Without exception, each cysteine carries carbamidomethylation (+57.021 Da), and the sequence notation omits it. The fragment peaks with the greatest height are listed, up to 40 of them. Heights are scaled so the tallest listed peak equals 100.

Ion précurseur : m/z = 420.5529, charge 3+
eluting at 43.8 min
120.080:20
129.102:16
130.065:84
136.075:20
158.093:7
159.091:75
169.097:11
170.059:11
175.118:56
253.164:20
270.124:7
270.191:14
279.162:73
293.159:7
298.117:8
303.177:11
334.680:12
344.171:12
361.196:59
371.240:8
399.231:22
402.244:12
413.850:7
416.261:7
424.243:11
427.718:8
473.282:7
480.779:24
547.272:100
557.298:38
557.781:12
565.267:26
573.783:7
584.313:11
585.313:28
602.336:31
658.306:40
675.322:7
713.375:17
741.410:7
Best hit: LREWQWWR (prob. 0.99)
Calculated mass: 1258.6360 Da; Backbone bonds with an ion: 7 of 7; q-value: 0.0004; Protein's organism: Caenorhabditis elegans; Precursor neutral mass: 1258.637 Da; Residues whose order the peaks leave open: none
Identified fragments: 158.093 is y1-NH3, 159.091 is imm W, 175.118 is y1, 253.164 is b2-NH3, 270.191 is b2, 293.159 is b4²⁺, 344.171 is y2-NH3, 361.196 is y2, 371.240 is a3, 399.231 is b3, 547.272 is y3, 565.267 is y7-NH3²⁺, 573.783 is y7²⁺, 585.313 is b4, 658.306 is y4-NH3, 713.375 is b5

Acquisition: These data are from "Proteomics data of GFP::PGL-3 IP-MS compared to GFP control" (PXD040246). The analysed material came from Caenorhabditis elegans. Sample details: material: embryos; treatment: heat stress (26 °C); extract: GFP-Trap immunoprecipitation. The protease used was trypsin. MS instrument: Orbitrap Exploris 480 | fragmentation: HCD.